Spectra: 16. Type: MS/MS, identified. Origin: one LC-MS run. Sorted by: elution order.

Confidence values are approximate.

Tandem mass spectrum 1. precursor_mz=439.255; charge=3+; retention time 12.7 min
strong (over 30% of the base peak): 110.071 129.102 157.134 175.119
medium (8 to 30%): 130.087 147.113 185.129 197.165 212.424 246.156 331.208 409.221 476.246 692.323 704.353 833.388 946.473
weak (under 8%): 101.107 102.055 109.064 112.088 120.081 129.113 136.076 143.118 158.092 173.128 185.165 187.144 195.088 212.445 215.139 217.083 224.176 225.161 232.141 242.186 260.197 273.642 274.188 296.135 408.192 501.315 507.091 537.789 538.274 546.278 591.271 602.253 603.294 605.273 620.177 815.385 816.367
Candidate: KLKLETGHYAR, probability 99%
Ions assigned:
* 110.071 = H immonium
* 175.119 = y1
* 704.353 = y6
* 246.156 = y2
* 946.473 = y8
* 833.388 = y7
* 409.221 = y3
* 242.186 = b2
* 603.294 = y5
* 102.055 = E immonium
* 537.789 = y9^2
* 158.092 = y1-NH3
* 224.176 = b2-H2O
* 296.135 = int TGH
* 273.642 = y4^2
* 408.192 = y7-H2O^2
* 101.107 = a1
* 136.076 = Y immonium
* 129.113 = R immonium
* 112.088 = R-NH3 immonium
* 815.385 = y7-H2O
* 546.278 = y4
* 195.088 = int GH
* 816.367 = y7-NH3
* 225.161 = b2-NH3

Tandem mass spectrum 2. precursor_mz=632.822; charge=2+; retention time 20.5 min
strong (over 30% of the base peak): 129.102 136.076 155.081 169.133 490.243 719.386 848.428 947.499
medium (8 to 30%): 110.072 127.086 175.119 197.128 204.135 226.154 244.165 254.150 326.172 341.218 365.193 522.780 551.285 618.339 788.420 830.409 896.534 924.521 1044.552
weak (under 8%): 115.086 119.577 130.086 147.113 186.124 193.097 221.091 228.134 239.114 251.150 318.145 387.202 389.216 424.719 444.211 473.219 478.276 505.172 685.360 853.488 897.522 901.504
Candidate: YGPVETKPMSR, probability 99%
Ions assigned:
* 848.428 = y7
* 490.243 = y4
* 169.133 = int PV-CO
* 719.386 = y6
* 947.499 = y8
* 155.081 = int GP
* 136.076 = Y immonium
* 522.780 = y9^2
* 197.128 = int PV
* 618.339 = y5
* 175.119 = y1
* 326.172 = int PVE
* 226.154 = int KP
* 1044.552 = y9
* 127.086 = int GP-CO
* 254.150 = int GPV
* 551.285 = y10^2
* 473.219 = y4-NH3
* 424.719 = y7^2
* 318.145 = b3
* 221.091 = b2
* 193.097 = a2
Probable co-eluting peptide: VQHLVQVEEGK (2+), giving y1 147.113, y2 204.135, b2 228.134, b3 365.193, b4 478.276, y7 788.420, y8 901.504

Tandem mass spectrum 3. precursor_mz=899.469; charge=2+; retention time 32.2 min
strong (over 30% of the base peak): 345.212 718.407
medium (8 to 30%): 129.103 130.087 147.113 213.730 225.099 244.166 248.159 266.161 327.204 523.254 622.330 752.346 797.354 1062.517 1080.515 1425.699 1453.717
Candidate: HKSHFDNLTPLYPTK, probability 90%
Ions assigned:
* 345.212 = y3
* 718.407 = y6
* 248.159 = y2
* 1453.717 = b12
* 147.113 = y1
* 266.161 = b2
* 129.103 = y1-H2O
* 1080.515 = b9
* 752.346 = b6
* 130.087 = y1-NH3
* 1062.517 = b9-H2O
* 327.204 = y3-H2O
* 225.099 = int SH

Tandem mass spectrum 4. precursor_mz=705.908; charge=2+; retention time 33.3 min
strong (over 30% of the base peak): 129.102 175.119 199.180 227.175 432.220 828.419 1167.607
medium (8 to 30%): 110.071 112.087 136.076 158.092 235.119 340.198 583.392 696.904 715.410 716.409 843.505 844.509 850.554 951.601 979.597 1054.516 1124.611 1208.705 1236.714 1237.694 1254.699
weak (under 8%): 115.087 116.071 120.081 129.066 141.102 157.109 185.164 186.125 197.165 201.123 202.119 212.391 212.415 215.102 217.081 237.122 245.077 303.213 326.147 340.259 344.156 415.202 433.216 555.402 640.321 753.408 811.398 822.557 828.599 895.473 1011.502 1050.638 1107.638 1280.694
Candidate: IILSRPAVEAGER, probability 99%
Ions assigned:
* 199.180 = a2
* 828.419 = y8
* 175.119 = y1
* 227.175 = b2
* 432.220 = y4
* 1167.607 = y11-NH3
* 979.597 = b9
* 1054.516 = y10-NH3
* 696.904 = parent-H2O^2
* 583.392 = b5
* 158.092 = y1-NH3
* 951.601 = a9
* 112.087 = R-NH3 immonium
* 850.554 = b8
* 1050.638 = b10
* 1280.694 = y12-NH3
* 822.557 = a8
* 344.156 = y3-NH3
* 555.402 = a5
* 201.123 = int LS
* 340.259 = b3
* 811.398 = y8-NH3
* 129.066 = int AG
* 157.109 = y1-H2O

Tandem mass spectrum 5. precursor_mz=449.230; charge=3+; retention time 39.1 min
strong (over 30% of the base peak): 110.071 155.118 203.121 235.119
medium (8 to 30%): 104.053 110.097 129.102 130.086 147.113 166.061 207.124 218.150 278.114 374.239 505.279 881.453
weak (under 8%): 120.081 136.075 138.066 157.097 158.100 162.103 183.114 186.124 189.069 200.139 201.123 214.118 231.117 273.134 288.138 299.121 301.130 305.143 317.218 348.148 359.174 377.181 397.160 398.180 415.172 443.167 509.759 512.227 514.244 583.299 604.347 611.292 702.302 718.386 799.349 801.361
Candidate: VMPHYNVMGVAK, probability 99%
Ions assigned:
* 203.121 = a2
* 110.071 = H immonium
* 129.102 = y1-H2O
* 218.150 = y2
* 104.053 = M immonium
* 147.113 = y1
* 130.086 = y1-NH3
* 881.453 = y8
* 374.239 = y4
* 505.279 = y5
* 136.075 = Y immonium
* 512.227 = int PHYN
* 611.292 = int PHYNV
* 718.386 = y7
* 377.181 = int YNV
* 288.138 = int VMG
* 200.139 = y2-H2O
* 509.759 = y9^2
* 231.117 = b2
* 398.180 = int PHY
* 604.347 = y6
* 317.218 = y3
* 415.172 = int HYN
* 359.174 = int MGVA
* 201.123 = y2-NH3

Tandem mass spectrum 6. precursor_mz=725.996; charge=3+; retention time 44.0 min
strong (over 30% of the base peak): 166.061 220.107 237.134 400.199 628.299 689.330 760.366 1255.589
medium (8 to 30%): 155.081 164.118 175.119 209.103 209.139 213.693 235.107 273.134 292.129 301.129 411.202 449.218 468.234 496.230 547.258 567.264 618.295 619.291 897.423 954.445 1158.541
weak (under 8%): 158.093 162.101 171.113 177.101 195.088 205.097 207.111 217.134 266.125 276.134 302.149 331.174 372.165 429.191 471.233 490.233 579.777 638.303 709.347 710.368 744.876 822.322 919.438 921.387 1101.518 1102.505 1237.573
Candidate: VHYAGFMDPGFGHAAAGGNGSR, probability 99%
Ions assigned:
* 237.134 = b2
* 1255.589 = y14
* 628.299 = y14^2
* 760.366 = y9
* 689.330 = y8
* 400.199 = b3
* 954.445 = y11
* 547.258 = y6
* 209.139 = a2
* 618.295 = y7
* 897.423 = y10
* 619.291 = y14-H2O^2
* 175.119 = y1
* 292.129 = int YAG
* 301.129 = int HY
* 449.218 = y10^2
* 567.264 = int PGFGHA
* 273.134 = int HY-CO
* 155.081 = int PG
* 209.103 = int HA
* 496.230 = int PGFGH
* 1158.541 = y13
* 235.107 = int YA
* 177.101 = int GF-CO
* 205.097 = int GF
* 1101.518 = y12
* 276.134 = int AGF
* 1237.573 = y14-H2O
* 579.777 = y13^2
* 195.088 = int GH
* 207.111 = int YA-CO
* 490.233 = y5
* 921.387 = b8
* 266.125 = int GHA
* 158.093 = y1-NH3
* 471.233 = b4
* 372.165 = int HYA
* 302.149 = y3-NH3

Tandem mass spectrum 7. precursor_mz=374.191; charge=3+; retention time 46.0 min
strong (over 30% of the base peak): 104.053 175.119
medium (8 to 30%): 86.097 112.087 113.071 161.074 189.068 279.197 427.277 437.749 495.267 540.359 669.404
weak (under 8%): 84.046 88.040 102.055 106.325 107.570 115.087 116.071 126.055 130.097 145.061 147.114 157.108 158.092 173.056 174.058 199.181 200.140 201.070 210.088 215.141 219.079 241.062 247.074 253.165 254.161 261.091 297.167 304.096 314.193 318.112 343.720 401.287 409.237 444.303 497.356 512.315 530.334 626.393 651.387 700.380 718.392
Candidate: MDGMELLRR, probability 99%
Ions assigned:
* 104.053 = M immonium
* 175.119 = y1
* 437.749 = y7^2
* 161.074 = int GM-CO
* 540.359 = y4-NH3
* 669.404 = y5-NH3
* 427.277 = y3-NH3
* 86.097 = L/I immonium
* 112.087 = R-NH3 immonium
* 189.068 = int GM
* 279.197 = y4^2
* 495.267 = y8^2
* 314.193 = y2-NH3
* 261.091 = int ME
* 343.720 = y5^2
* 409.237 = y6^2
* 318.112 = int GME
* 304.096 = b3
* 158.092 = y1-NH3
* 102.055 = E immonium
* 219.079 = a2
* 173.056 = int DG
* 145.061 = int DG-CO
* 157.108 = y1-H2O
* 444.303 = y3
* 512.315 = int ELLR
* 247.074 = b2
* 84.046 = E-H2O immonium
* 88.040 = D immonium

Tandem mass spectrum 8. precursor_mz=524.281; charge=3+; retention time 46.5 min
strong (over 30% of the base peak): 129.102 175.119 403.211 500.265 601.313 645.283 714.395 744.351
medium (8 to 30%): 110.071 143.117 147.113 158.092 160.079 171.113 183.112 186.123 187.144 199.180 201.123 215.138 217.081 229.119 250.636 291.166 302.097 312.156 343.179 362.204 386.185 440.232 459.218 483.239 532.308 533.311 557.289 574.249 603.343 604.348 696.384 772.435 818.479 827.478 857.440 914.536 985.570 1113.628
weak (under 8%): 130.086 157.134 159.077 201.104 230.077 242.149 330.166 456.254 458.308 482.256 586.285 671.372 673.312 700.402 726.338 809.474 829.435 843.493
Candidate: ASGKDDAVLLTPPMR, probability 99%
Ions assigned:
* 500.265 = y4
* 601.313 = y5
* 744.351 = b8
* 175.119 = y1
* 403.211 = y3
* 645.283 = b7
* 714.395 = y6
* 857.440 = b9
* 483.239 = y4-NH3
* 250.636 = y4^2
* 187.144 = int LT-CO
* 171.113 = int AV
* 215.138 = int LT
* 386.185 = y3-NH3
* 696.384 = y6-H2O
* 827.478 = y7
* 186.123 = int GK
* 574.249 = b6
* 459.218 = b5
* 302.097 = int DDA
* 143.117 = int AV-CO
* 158.092 = y1-NH3
* 726.338 = b8-H2O
* 829.435 = a9
* 159.077 = b2
* 809.474 = y7-H2O
* 482.256 = y4-H2O

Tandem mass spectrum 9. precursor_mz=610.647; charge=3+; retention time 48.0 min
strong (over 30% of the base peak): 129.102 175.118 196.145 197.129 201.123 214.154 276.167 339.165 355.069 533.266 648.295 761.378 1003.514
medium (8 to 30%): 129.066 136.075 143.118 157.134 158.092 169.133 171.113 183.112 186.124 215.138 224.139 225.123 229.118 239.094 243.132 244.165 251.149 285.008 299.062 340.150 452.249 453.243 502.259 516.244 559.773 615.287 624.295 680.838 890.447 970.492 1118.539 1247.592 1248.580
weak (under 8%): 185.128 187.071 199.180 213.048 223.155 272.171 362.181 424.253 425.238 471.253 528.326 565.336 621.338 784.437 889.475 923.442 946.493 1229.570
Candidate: QIDIIEDGGKIDQETR, probability 99%
Ions assigned:
* 761.378 = y6
* 648.295 = y5
* 533.266 = y4
* 276.167 = y2
* 201.123 = int ID-CO
* 175.118 = y1
* 1003.514 = y9
* 214.154 = a2
* 339.165 = b3-H2O
* 229.118 = int ID
* 1118.539 = y10
* 1247.592 = y11
* 340.150 = b3-NH3
* 186.124 = int GK
* 452.249 = b4-H2O
* 215.138 = int IE-CO
* 680.838 = y12^2
* 615.287 = y11-H2O^2
* 225.123 = b2-NH3
* 559.773 = y10^2
* 502.259 = y9^2
* 224.139 = b2-H2O
* 624.295 = y11^2
* 158.092 = y1-NH3
* 243.132 = int IE
* 516.244 = y4-NH3
* 889.475 = y7
* 946.493 = y8
* 1229.570 = y11-H2O
* 923.442 = b9-H2O
* 565.336 = b5-H2O

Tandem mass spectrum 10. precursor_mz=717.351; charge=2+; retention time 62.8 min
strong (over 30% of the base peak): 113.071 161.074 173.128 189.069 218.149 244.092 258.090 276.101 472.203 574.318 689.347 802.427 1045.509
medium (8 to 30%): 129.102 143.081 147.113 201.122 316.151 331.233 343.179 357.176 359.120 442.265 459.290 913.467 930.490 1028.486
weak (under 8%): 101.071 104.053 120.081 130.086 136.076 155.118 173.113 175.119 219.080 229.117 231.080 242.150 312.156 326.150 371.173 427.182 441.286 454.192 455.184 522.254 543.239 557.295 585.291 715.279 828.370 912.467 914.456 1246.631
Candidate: GMSLDQLDDQLAK, probability 99%
Ions assigned:
* 189.069 = b2
* 1045.509 = y9
* 161.074 = a2
* 258.090 = b3-H2O
* 276.101 = b3
* 244.092 = int DQ
* 689.347 = y6
* 802.427 = y7
* 472.203 = int DQLD
* 218.149 = y2
* 574.318 = y5
* 459.290 = y4
* 147.113 = y1
* 129.102 = y1-H2O
* 201.122 = y2-NH3
* 442.265 = y4-NH3
* 913.467 = y8-NH3
* 359.120 = int DDQ
* 331.233 = y3
* 357.176 = int LDQ
* 316.151 = int SLD
* 930.490 = y8
* 1028.486 = y9-NH3
* 101.071 = Q immonium
* 130.086 = y1-NH3
* 104.053 = M immonium
* 557.295 = y5-NH3
* 229.117 = int LD
* 242.150 = int QL
* 371.173 = b4-H2O
* 219.080 = int MS

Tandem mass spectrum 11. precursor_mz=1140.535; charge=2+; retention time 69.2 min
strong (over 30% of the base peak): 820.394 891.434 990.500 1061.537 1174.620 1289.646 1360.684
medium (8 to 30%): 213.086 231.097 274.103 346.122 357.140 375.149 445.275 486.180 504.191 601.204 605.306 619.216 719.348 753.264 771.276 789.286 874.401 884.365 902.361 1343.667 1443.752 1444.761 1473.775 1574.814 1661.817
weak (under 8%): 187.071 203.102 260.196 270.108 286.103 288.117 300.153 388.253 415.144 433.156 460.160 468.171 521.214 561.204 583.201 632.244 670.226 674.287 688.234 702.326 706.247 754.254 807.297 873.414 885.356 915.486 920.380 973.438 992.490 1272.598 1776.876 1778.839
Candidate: SGETEDSTIADLAVATNC(cam)GQIK, probability 99%
Ions assigned:
* 891.434 = y8
* 1360.684 = y13
* 990.500 = y9
* 1061.537 = y10
* 820.394 = y7
* 1289.646 = y12
* 1174.620 = y11
* 719.348 = y6
* 346.122 = int TED
* 605.306 = y5
* 1473.775 = y14
* 619.216 = b6
* 445.275 = y4
* 231.097 = int ET
* 601.204 = b6-H2O
* 357.140 = b4-H2O
* 486.180 = b5-H2O
* 274.103 = b3
* 789.286 = b8-H2O
* 213.086 = int ET-H2O
* 375.149 = b4
* 504.191 = b5
* 1574.814 = y15
* 1343.667 = y13-NH3
* 874.401 = y8-NH3
* 460.160 = int NC(cam)GQ
* 1776.876 = y17
* 807.297 = b8
* 187.071 = int GE
* 688.234 = b7-H2O
* 288.117 = int GET
* 433.156 = int TEDS
* 270.108 = int GET-H2O
* 300.153 = int IAD
* 920.380 = b9
* 260.196 = y2
* 702.326 = y6-NH3
* 706.247 = b7
* 203.102 = int ET-CO
* 873.414 = y8-H2O
* 388.253 = y3

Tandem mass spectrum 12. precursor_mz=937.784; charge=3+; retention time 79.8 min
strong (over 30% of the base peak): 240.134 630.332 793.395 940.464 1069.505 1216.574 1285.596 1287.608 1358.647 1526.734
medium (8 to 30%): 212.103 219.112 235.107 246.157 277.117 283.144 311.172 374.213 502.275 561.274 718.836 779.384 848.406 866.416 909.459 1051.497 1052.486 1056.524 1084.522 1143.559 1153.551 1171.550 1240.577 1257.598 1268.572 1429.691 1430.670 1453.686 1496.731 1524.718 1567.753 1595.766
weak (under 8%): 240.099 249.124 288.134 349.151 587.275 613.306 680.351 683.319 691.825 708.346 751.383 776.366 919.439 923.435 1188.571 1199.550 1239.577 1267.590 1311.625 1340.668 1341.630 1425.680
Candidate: FREQFASAFSNPAAAFEFYQQQAR, probability 99%
Ions assigned:
* 1216.574 = y9
* 1287.608 = y10
* 940.464 = y7
* 1285.596 = b11
* 1069.505 = y8
* 1358.647 = y11
* 793.395 = y6
* 630.332 = y5
* 240.134 = int PAA
* 1526.734 = y13
* 502.275 = y4
* 1257.598 = a11
* 1084.522 = b9
* 1171.550 = b10
* 374.213 = y3
* 779.384 = b6
* 246.157 = y2
* 1429.691 = y12
* 866.416 = b7
* 277.117 = int FE
* 1153.551 = b10-H2O
* 219.112 = int FA
* 311.172 = int PAAA
* 1056.524 = a9
* 718.836 = b13-NH3^2
* 1496.731 = a14
* 1052.486 = y19^2
* 848.406 = b7-H2O
* 1268.572 = b11-NH3
* 1595.766 = b15
* 1143.559 = a10
* 1524.718 = b14
* 212.103 = int NP
* 235.107 = int FS
* 1453.686 = b13
* 1051.497 = y8-H2O
* 561.274 = b4
* 613.306 = y5-NH3
* 683.319 = b12-NH3^2
* 776.366 = y6-NH3
* 708.346 = b5
* 1199.550 = y9-NH3
* 1267.590 = b11-H2O
* 919.439 = b8-H2O
* 923.435 = y7-NH3
* 249.124 = int FE-CO
* 691.825 = b12^2
* 751.383 = a6
* 680.351 = a5
* 349.151 = int FSN
* 1341.630 = y11-NH3

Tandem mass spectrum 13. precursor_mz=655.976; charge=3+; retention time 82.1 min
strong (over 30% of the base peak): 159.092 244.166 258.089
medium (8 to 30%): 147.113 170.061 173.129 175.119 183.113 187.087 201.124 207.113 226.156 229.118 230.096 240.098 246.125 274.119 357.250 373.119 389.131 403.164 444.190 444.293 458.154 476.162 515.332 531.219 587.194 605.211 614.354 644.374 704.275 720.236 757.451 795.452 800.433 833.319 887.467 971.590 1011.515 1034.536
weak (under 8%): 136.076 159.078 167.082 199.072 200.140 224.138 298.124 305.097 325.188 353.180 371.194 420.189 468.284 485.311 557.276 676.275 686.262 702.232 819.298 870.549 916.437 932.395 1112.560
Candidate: IDPC(cam)MSEVFSWEQIPK, probability 99%
Ions assigned:
* 244.166 = y2
* 159.092 = W immonium
* 201.124 = a2
* 389.131 = int PC(cam)M
* 444.190 = int WEQ
* 605.211 = int PC(cam)MSE
* 614.354 = y5
* 226.156 = y2-H2O
* 147.113 = y1
* 887.467 = y7
* 403.164 = int SWE
* 704.275 = b6
* 229.118 = b2
* 531.219 = int SWEQ
* 833.319 = b7
* 373.119 = int DPC(cam)
* 476.162 = int PC(cam)MS
* 800.433 = y6
* 357.250 = y3
* 1034.536 = y8
* 932.395 = b8
* 686.262 = b6-H2O
* 485.311 = y4
* 371.194 = int EQI
* 468.284 = y4-NH3
* 557.276 = int WEQI

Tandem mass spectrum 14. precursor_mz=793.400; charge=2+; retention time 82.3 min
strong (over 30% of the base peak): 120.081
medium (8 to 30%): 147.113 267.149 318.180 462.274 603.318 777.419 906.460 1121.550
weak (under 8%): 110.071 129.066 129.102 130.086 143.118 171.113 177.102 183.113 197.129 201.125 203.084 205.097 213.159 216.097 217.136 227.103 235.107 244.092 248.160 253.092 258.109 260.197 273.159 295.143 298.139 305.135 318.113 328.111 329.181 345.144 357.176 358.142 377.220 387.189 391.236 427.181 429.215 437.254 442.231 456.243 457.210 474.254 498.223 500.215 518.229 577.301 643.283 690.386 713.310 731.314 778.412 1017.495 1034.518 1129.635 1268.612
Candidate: LGFFSQESLDAMIK, probability 99%
Ions assigned:
* 120.081 = F immonium
* 1121.550 = y10
* 462.274 = y4
* 318.180 = b3
* 777.419 = y7
* 147.113 = y1
* 267.149 = int FF-CO
* 906.460 = y8
* 171.113 = b2
* 260.197 = y2
* 129.102 = y1-H2O
* 577.301 = y5
* 391.236 = y3
* 1017.495 = y9-NH3
* 1268.612 = y11
* 216.097 = int SQ
* 130.086 = y1-NH3
* 177.102 = int GF-CO
* 1034.518 = y9
* 387.189 = int SLDA
* 690.386 = y6
* 295.143 = int FF
* 201.125 = int SL
* 235.107 = int FS
* 203.084 = int AM
* 318.113 = int DAM
* 143.118 = a2
* 205.097 = int GF
* 258.109 = int QE
* 183.113 = int SL-H2O
Probable co-eluting peptide: GADLVIAAVGIPEMVK (2+), giving b2 129.066, b3 244.092, b4 357.176, y3 377.220, b5 456.243, y5 603.318

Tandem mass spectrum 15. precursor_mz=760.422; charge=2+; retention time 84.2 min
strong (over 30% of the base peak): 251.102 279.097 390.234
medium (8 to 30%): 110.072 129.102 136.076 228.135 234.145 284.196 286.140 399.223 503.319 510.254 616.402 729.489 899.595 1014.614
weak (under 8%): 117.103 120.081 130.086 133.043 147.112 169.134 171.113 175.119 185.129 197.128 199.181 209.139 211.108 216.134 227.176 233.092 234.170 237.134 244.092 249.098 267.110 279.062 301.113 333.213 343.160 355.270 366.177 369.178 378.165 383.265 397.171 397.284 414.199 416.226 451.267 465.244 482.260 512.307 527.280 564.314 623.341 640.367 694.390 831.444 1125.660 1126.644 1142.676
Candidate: DYVQDGLILIGVSK, probability 99%
Ions assigned:
* 251.102 = a2
* 279.097 = b2
* 390.234 = y4
* 234.145 = y2
* 616.402 = y6
* 503.319 = y5
* 136.076 = Y immonium
* 129.102 = y1-H2O
* 1014.614 = y10
* 286.140 = int DGL
* 399.223 = int DGLI
* 729.489 = y7
* 228.135 = int VQ
* 284.196 = int GLI
* 899.595 = y9
* 1125.660 = y11-NH3
* 227.176 = int LI
* 397.284 = int GLIL
* 244.092 = int QD
* 147.112 = y1
* 378.165 = b3
* 694.390 = y13-NH3^2
* 216.134 = y2-H2O
* 383.265 = int LIGV
* 171.113 = int GL
* 343.160 = int VQD
* 414.199 = int QDGL
* 1142.676 = y11
* 199.181 = int LI-CO
* 301.113 = int QDG
* 130.086 = y1-NH3
* 333.213 = y3

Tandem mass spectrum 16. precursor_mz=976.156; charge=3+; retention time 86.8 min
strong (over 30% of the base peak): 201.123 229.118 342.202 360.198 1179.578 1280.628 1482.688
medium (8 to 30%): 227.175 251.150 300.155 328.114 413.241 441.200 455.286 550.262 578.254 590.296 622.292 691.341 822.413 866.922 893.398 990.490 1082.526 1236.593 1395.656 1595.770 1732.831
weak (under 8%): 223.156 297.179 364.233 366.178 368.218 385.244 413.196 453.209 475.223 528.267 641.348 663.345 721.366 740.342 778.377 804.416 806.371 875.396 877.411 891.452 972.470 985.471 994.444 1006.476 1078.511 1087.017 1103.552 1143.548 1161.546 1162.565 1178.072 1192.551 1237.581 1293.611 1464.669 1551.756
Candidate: DLLLADLPDDIHLSDTPPYTVFDANR, probability 99%
Ions assigned:
* 229.118 = b2
* 1179.578 = y10
* 201.123 = a2
* 342.202 = b3
* 1482.688 = y13
* 1280.628 = y11
* 360.198 = y3
* 1595.770 = y14
* 328.114 = int PDD
* 300.155 = int LAD
* 1082.526 = y9
* 578.254 = int PDDIH
* 691.341 = int PDDIHL
* 251.150 = int IH
* 1395.656 = y12
* 1732.831 = y15
* 622.292 = y5
* 590.296 = y10^2
* 227.175 = int LL
* 822.413 = y7
* 1236.593 = y22^2
* 455.286 = b4
* 441.200 = int DLPD
* 413.241 = int LLAD
* 866.922 = y15^2
* 721.366 = y6
* 1162.565 = y10-NH3
* 475.223 = y4
* 1087.017 = y19^2
* 641.348 = b6
* 364.233 = int IHL
* 1464.669 = y13-H2O
* 985.471 = y8
* 223.156 = int IH-CO
* 453.209 = int HLSD
* 366.178 = int DIH
* 1078.511 = y19-NH3^2
* 1143.548 = y20^2
* 1192.551 = y21-NH3^2
* 972.470 = y17-NH3^2
* 1103.552 = b20^2

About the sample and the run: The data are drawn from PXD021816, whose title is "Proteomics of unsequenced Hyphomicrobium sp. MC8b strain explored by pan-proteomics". The sample is from Hyphomicrobium sp. MC8b. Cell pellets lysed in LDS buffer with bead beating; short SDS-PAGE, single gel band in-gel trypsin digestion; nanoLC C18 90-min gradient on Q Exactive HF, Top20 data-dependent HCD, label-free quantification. The sample: strain: MC8b; material: cells; medium: mineral minimal medium; time: exponential phase; genome: PRJEB40967. Digestion enzyme: trypsin. Spectra were acquired on Q Exactive HF.